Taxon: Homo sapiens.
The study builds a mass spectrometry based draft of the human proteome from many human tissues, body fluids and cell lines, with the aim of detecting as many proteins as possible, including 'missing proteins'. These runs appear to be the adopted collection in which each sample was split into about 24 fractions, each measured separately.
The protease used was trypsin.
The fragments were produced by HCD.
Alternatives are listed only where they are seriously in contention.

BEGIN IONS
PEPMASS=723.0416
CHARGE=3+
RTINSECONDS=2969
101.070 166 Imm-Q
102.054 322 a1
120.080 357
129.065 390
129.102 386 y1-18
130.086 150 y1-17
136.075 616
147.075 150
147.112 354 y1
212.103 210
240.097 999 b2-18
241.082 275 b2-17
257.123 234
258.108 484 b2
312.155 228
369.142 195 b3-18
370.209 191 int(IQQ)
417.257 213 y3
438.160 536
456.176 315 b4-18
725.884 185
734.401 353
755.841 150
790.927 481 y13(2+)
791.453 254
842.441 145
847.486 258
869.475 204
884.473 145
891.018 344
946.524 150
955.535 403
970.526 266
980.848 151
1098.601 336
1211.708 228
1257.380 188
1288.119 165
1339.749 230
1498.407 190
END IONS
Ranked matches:
1) EQESIIQQLQTSLHDRNK [0.90]
Modified residues: none; Molecular formula: C90H151N29O33; Bonds covered: 4 of 17